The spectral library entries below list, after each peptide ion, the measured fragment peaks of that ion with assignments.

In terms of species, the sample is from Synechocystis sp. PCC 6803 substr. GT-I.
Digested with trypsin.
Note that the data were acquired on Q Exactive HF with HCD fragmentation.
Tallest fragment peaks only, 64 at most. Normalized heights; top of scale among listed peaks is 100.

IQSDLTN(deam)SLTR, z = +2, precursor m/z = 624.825
87.100 5
101.071 3 Imm-Q
131.118 30
173.129 2
175.119 5 y1
197.129 2
199.181 3
208.097 5
213.160 2
214.155 4 a2
216.098 2 QS internal
225.124 15 b2-NH3
242.150 32 b2
276.166 3 y2
313.114 1 QSD-H2O internal
329.182 4 b3
331.125 2 QSD internal
381.175 1
399.187 3
427.182 2 b4-NH3
444.209 3 b4
476.283 14 y4
550.273 3
550.772 3
559.278 16 y10-H2O++
591.310 11 y5
607.307 2
615.820 3 precursor-H2O++
692.358 25 y6
805.442 17 y7
920.471 14 y8
989.491 4 y9-H2O
1007.501 100 y9
1019.479 1
1020.474 3
1100.519 2
1117.553 2 y10-H2O
1118.533 10 y10-NH3
1135.562 5 y10
How sure: 99%

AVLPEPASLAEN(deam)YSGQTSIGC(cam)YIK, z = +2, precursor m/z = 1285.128
199.108 19 PE-CO internal
209.486 11
211.145 7 LP internal
227.103 65 PE internal
239.176 9
256.129 19 PAS internal
260.197 9 y2
284.197 29 b3
324.156 13 PEP internal
338.208 6
340.186 18 LPE internal
341.219 6
351.203 13
369.213 13 PASL internal
381.123 6 GC(cam)Y internal
395.193 37 PEPA internal
423.262 11 y3
440.251 18 PASLA internal
482.225 13 PEPAS internal
482.296 6 a5
510.293 8 b5
551.285 6
569.293 23 PASLAE internal
577.299 16
583.290 10 y4
595.311 17 PEPASL internal
640.313 70 y5
648.334 7
666.348 21
678.382 6 b7
683.448 7
684.319 15
753.398 15 y6
765.414 11 b8
795.391 20
840.428 26 y7
847.384 8
878.502 9 b9
908.470 6
910.415 15
941.476 25 y8
1021.486 15 y19-H2O++
1030.487 99 y19++
1069.539 6 y9
1073.478 10
1078.579 8 b11
1111.575 10
1126.554 28 y10
1134.530 18 y21-H2O++
1143.535 100 y21++
1200.077 37 y22++
1213.589 63 y11
1376.653 85 y12
1491.679 88 y13
1602.706 8 y14-H2O
1620.724 59 y14
1691.761 86 y15
1804.844 31 y16
1891.878 36 y17
1962.918 7 y18
2042.957 6 y19-NH3
2059.970 69 y19
2189.038 10
2286.067 33 y21
How sure: 99%

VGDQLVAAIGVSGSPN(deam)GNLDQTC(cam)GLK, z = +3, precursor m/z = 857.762
226.119 2
232.093 3 SGS internal
242.150 4 QL internal
244.129 2 a3
272.124 3 b3
301.114 4 GDQ internal
317.218 5 y3
341.218 3 QLV internal
360.189 3
384.152 3 PN(deam)GN internal
388.182 3
400.182 5 b4
403.198 6
412.256 3 QLVA internal
414.198 7 GDQL internal
462.761 3
466.266 2
468.246 3
477.249 5 y4
485.270 4 a5
496.240 2 b5-NH3
497.237 3 PN(deam)GNL internal
513.267 12 b5
578.297 5 y5
584.302 4
594.325 2 b6-H2O
612.263 5 PN(deam)GNLD internal
612.336 8 b6
650.303 4 y12-H2O++
655.339 8
659.309 100 y12++
666.344 3 b7-NH3
683.372 6 b7
689.331 3 y6-NH3
693.817 3 y13-H2O++
702.825 7 y13++
706.355 11 y6
736.402 3 b8-H2O
754.409 15 b8
768.426 6
821.383 16 y7
836.457 3
843.889 3 y17-H2O++
859.434 3
867.494 9 b9
906.500 3 b10-H2O
924.516 15 b10
934.467 8 y8
951.478 3
1023.581 4 b11
1048.511 6 y9
1052.530 7
1105.532 14 y10
1153.576 13
1171.506 2
1220.558 16 y11
1266.660 3
1299.602 7 y12-H2O
1317.612 52 y12
1377.695 3
1404.639 2 y13
1461.668 6 y14
1530.689 3 y15-H2O
1548.698 6 y15
How sure: 99%